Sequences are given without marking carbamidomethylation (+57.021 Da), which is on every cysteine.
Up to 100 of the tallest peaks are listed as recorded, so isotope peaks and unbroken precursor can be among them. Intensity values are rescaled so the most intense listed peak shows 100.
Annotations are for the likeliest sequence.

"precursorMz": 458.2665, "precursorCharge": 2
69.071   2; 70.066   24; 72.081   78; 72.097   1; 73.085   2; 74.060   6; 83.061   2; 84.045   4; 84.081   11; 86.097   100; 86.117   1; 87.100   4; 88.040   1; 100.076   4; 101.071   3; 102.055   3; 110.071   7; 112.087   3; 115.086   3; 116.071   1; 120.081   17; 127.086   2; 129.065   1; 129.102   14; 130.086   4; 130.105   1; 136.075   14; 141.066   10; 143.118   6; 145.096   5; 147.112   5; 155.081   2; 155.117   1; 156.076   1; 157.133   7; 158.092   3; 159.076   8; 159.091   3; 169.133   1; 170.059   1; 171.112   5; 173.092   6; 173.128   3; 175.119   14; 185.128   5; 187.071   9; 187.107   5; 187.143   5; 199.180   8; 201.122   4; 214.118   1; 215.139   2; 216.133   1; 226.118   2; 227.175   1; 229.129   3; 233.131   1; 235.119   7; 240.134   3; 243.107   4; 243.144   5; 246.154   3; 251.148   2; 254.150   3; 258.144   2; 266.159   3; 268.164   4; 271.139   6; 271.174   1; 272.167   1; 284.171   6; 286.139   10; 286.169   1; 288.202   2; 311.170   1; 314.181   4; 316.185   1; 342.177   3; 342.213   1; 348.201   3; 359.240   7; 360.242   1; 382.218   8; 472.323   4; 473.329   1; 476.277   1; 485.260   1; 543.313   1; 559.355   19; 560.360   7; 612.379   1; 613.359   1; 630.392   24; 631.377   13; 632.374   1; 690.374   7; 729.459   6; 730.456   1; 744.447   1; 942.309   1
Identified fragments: y1 +R = 175.119 | y2 +A = 246.154 | y3 +I = 359.240 | y4 +I = 472.323 | y5 +S = 559.355 | y6 +A = 630.392 | y7 +V = 729.459 | b2 +AD = 187.071 | b3 +V = 286.139 | y1-NH3 = 158.092 | y2-NH3 = 229.129 | y3-NH3 = 342.213 | y5-H2O++ = 271.174 | y6-H2O = 612.379 | a2 = 159.076 | a3 = 258.144 | internal VA-CO = 143.118 | internal IA-CO = 157.133 | internal VA = 171.112 | internal SI-CO = 173.128 | internal IA = 185.128 | internal II-CO = 199.180 | internal SI = 201.122 | internal II = 227.175 | imm V = 72.081 | imm L/I = 86.097 | imm D = 88.040 | imm R-NH3 = 112.087 | imm V iso1 = 73.085 | imm L/I iso1 = 87.100 | y3 iso1 = 360.242 | y4 iso1 = 473.329 | y5 iso1 = 560.360 | y7 iso1 = 730.456
Peptide: ADVASIIAR
Match probability: 99%
Mods: none; Calculated monoisotopic mass: 914.5185 Da; Bond coverage: 7 of 8; Protein: Heat shock protein 70 (PANT1444_LOCUS20574, A0A7S0NFU7); Protein positions: 703-711; Observed mass: 914.518 Da

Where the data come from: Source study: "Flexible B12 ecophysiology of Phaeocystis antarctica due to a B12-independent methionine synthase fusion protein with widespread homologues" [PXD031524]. Sampled organism(s): Phaeocystis antarctica. Cleavage enzyme: trypsin. Instrument used: Q Exactive.